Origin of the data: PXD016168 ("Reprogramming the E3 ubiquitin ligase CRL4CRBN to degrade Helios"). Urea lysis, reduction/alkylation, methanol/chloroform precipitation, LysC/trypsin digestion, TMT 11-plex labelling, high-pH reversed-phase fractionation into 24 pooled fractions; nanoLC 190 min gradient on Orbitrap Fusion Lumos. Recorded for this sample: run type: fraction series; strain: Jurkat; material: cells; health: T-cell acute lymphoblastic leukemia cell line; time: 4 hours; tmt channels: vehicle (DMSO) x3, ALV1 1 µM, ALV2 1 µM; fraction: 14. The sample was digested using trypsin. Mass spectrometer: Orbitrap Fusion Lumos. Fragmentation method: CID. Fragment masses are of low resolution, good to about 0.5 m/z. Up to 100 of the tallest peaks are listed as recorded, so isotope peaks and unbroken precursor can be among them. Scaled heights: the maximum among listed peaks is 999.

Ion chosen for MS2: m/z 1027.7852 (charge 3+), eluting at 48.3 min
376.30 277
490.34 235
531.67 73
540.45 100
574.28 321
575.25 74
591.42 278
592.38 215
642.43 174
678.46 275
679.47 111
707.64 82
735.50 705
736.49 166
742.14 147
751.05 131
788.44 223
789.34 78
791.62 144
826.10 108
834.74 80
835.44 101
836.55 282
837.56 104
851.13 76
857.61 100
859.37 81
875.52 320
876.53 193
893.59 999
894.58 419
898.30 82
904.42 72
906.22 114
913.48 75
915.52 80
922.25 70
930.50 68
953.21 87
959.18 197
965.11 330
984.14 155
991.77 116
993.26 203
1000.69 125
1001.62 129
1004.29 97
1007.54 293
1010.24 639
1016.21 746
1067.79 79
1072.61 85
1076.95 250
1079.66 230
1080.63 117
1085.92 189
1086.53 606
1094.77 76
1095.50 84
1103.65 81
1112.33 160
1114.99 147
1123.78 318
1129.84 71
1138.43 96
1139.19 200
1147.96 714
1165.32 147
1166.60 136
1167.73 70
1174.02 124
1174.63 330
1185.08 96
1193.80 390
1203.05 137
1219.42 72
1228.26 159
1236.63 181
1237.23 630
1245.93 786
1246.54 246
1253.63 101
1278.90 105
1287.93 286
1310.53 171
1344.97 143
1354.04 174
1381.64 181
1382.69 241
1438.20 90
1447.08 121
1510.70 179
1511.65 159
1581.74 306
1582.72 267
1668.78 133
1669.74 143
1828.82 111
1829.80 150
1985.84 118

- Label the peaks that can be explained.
  376.30 [y1] | 490.34 [y2] | 540.45 [y8(2+)] | 574.28 [b5-H2O] | 575.25 [b5-H2O M+1] | 591.42 [y3] | 678.46 [y4] | 679.47 [y4 M+1] | 707.64 [y11(2+)] | 735.50 [y5] | 736.49 [y5 M+1] | 751.05 [y12(2+)] | 788.44 [b7] | 789.34 [b7 M+1] | 791.62 [b15(2+)] | 826.10 [b16-H2O(2+)] | 836.55 [y6] | 837.56 [y6 M+1] | 851.13 [y14(2+)] | 859.37 [b8] | 875.52 [y7-H2O] | 893.59 [y7] | 894.58 [y7 M+1] | 913.48 [b9-NH3] | 930.50 [b9] | 965.11 [y26(3+)] | 1067.79 [y18-H2O(2+)] | 1076.95 [y18(2+)] | 1079.66 [y8] | 1080.63 [y8 M+1] | 1112.33 [y19(2+)] | 1123.78 [b21(2+)] | 1147.96 [y20(2+)] | 1166.60 [y9] | 1167.73 [y9 M+1] | 1174.02 [b22(2+)] | 1193.80 [b23-H2O(2+)] | 1236.63 [y22-H2O(2+) or y10-NH3] | 1245.93 [y22(2+) or b24(2+)] | 1253.63 [y10] | 1310.53 [y23(2+)] | 1381.64 [b13] | 1447.08 [y26(2+)] | 1510.70 [b14] | 1511.65 [b14 M+1] | 1581.74 [b15] | 1582.72 [b15 M+1] | 1668.78 [b16] | 1669.74 [b16 M+1] | 1828.82 [b17] | 1829.80 [y15] | 1985.84 [b19-NH3]

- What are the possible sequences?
  [Acetyl]-M[Oxidation]EGSEPVAAHQGEEASC[Carbamidomethyl]SSWGTGSTNK[TMT6plex]
ID confidence: 99%